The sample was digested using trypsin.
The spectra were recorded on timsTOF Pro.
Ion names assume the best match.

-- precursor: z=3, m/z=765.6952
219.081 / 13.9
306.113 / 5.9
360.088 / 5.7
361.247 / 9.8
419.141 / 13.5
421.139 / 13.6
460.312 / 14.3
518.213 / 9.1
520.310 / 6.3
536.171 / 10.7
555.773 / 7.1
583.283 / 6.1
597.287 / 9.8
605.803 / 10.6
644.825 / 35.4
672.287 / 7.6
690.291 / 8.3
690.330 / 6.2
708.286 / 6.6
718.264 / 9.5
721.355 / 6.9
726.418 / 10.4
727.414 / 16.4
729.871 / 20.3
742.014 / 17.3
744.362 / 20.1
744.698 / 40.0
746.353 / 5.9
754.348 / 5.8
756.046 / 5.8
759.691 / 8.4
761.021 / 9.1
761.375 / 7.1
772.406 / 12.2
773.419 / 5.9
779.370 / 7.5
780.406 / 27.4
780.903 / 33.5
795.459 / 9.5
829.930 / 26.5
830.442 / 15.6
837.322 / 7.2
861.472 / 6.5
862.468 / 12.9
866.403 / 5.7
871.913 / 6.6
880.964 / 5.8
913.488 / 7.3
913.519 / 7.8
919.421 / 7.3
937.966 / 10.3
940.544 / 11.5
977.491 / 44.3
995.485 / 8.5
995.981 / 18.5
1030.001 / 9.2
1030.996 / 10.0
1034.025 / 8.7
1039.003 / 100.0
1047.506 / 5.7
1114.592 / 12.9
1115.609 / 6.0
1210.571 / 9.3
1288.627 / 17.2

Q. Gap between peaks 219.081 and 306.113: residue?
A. It works out to 87.032, which fits serine (S) (residue mass 87.032).

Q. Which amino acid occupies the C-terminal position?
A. Lysine, i.e. K.

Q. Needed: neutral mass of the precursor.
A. Neutral mass: 2294.064 Da; formula: (m/z − 1.00728) × 3.

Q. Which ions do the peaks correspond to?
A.
y18++	1039.003
parent-CH4SO+++ isotope	744.698
y10++	644.825
y13++ isotope	780.903
y13++	780.406
y14++	829.930
y12++	729.871
parent-CH4SO+++	744.362
y17++ isotope	995.981
y19+++	742.014
y10	1288.627
y4	460.312
b2	219.081
b4	421.139
int SDDT	419.141
y9	1114.592
y8	940.544
b5	536.171
y6	726.418
y16++	937.966
y3	361.247
b7-H2O	718.264
y18-H2O++	1030.001
y17++	995.485
parent-H2O+++	759.691
b7-CH4SO	672.287
b8	837.322
y12-NH3++	721.355
b3	306.113

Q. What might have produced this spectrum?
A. AM[Oxidation]SDDTVTAVC[Propionamide]C[Propionamide]TLHEVITK
Estimated confidence: high, 99%
Next best: n/a